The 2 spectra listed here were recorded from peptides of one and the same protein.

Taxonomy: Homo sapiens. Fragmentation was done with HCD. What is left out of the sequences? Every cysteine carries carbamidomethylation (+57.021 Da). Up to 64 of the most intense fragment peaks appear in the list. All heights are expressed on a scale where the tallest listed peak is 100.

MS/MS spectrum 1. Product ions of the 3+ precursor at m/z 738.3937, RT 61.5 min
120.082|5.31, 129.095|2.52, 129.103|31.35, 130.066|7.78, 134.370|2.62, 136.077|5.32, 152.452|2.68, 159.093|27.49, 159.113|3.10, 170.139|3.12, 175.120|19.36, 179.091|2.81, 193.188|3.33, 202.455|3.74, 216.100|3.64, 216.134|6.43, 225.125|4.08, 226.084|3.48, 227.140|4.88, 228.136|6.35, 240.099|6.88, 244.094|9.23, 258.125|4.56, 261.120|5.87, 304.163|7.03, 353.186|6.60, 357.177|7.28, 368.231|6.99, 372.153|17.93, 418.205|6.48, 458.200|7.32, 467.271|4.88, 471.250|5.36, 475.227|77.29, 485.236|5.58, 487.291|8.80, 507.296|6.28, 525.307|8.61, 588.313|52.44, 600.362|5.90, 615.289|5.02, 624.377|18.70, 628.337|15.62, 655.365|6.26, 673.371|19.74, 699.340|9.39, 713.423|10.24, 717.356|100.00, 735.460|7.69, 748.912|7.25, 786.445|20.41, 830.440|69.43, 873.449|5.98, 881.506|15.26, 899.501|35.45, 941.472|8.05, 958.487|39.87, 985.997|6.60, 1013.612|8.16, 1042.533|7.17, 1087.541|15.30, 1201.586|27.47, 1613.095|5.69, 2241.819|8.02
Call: (+42.01)-AISKTVAWLNEQLELGNER
ID confidence: 99%
Peak assignments: y1 175.120, y2 304.163, y3 418.205, y4 475.227, y5 588.313, y6 717.356, y7 830.440, y9 1087.541, y10 1201.586, b2 227.140, b7 713.423, b8 899.501, b11²⁺ 628.337, b13²⁺ 748.912, y4-NH3 458.200, y6-H2O 699.340, y8-NH3 941.472, b5-H2O 525.307, b6-H2O 624.377, int(NE-CO) 216.100, int(SK) 216.134, int(NE-H2O) 226.084, int(LN) 228.136, int(NE) 244.094, int(AW) 258.125, int(LNE) 357.177, int(NEQ) 372.153, int(LNEQ) 485.236, imm W 159.093

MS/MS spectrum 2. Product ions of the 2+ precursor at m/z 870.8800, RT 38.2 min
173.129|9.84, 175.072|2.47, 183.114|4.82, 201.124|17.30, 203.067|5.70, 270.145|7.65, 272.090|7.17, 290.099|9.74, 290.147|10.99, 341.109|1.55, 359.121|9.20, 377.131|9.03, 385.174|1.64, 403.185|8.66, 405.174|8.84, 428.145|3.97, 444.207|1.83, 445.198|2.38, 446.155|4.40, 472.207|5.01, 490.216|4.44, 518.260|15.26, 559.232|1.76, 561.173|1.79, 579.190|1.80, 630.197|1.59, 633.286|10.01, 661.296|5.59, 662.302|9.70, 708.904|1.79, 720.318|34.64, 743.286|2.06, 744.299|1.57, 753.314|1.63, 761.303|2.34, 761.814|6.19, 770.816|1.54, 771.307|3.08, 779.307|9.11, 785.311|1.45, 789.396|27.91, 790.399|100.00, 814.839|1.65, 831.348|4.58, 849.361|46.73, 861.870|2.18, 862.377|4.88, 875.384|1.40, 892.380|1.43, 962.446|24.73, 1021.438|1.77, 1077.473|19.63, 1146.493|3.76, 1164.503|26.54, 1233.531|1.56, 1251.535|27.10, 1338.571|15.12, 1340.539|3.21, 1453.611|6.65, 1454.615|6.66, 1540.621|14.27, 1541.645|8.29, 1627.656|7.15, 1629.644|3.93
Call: ISSDSSSDIESDLDRD
ID confidence: 99%
Peak assignments: y2 290.147, y3 405.174, y4 518.260, y5 633.286, y6 720.318, y7 849.361, y8 962.446, y9 1077.473, y10 1164.503, y11 1251.535, y12 1338.571, y14 1540.621, y14²⁺ 770.816, y15 1627.656, b2 201.124, b4 403.185, b5 490.216, b8 779.307, b10 1021.438, y7-H2O 831.348, y10-H2O 1146.493, y11-H2O 1233.531, y14-H2O²⁺ 761.814, b2-H2O 183.114, b3-H2O 270.145, b4-H2O 385.174, b5-H2O 472.207, b6-H2O 559.232, b8-H2O 761.303, a2 173.129, parent-H2O²⁺ 861.870, int(SS) 175.072, int(SD) 203.067, int(SSD-H2O) 272.090, int(SSD) 290.099, int(SSDS) 377.131

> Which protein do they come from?
Dual specificity protein phosphatase 6 (DUSP6, Q16828).

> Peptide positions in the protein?
AISKTVAWLNEQLELGNER (15-33), ISSDSSSDIESDLDRD (172-187).

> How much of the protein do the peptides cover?
9% coverage, from 35 of 381 residues.